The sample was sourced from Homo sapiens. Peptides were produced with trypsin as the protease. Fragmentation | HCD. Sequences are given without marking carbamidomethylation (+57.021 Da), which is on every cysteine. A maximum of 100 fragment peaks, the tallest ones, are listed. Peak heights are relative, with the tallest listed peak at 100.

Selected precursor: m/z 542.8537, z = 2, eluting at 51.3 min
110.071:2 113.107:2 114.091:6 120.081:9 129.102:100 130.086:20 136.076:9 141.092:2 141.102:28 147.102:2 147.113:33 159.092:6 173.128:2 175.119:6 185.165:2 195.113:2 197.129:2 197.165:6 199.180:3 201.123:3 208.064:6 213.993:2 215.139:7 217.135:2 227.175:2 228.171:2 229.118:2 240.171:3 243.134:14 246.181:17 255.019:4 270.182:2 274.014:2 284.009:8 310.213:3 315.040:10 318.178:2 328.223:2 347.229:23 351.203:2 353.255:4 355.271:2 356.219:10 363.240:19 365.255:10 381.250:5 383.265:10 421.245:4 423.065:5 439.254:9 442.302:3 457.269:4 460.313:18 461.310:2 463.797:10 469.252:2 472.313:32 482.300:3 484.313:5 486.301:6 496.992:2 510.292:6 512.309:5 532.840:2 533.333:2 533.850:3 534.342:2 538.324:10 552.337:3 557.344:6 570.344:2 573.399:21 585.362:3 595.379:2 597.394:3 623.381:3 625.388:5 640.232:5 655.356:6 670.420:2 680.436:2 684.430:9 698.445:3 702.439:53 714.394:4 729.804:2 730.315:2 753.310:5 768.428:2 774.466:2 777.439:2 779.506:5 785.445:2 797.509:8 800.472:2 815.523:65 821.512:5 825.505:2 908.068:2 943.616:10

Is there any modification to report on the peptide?
Yes, specifically acetylation on the N-terminus.

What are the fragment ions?
147.11 -> y1, 246.18 -> y2, 347.23 -> y3, 460.31 -> y4, 573.40 -> y5, 702.44 -> y6, 815.52 -> y7, 943.62 -> y8, 472.31 -> y8^2, 270.18 -> b2, 383.27 -> b3, 512.31 -> b4, 625.39 -> b5, 129.10 -> y1-18, 130.09 -> y1-17, 228.17 -> y2-18, 442.30 -> y4-18, 684.43 -> y6-18, 797.51 -> y7-18, 463.80 -> y8-17^2, 365.26 -> b3-18, 821.51 -> b7-18, 114.09 -> a1, 355.27 -> a3, 484.31 -> a4, 597.39 -> a5, 533.85 -> p-18^2, 534.34 -> p-17^2, 173.13 -> int. TV-28, 197.13 -> int. LT-18, 199.18 -> int. IL-28, 201.12 -> int. TV, 215.14 -> int. LT, 227.18 -> int. IL, 243.13 -> int. LE, 310.21 -> int. ILT-18, 328.22 -> int. ILT, 356.22 -> int. LEI

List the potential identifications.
{"[Acetyl]-VKLEILTVK": "99%"}

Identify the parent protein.
Beta-1,3-galactosyl-O-glycosyl-glycoprotein beta-1,6-N-acetylglucosaminyltransferase (GCNT1, Q02742), residues 73 to 81.

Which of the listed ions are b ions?
b2, b3, b4 and b5.

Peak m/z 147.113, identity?
That peak, m/z 147.113, is y1: the last residue (K), charge 1+.

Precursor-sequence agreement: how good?
That is an error of +2.3 ppm, since the calculated m/z is 542.8524.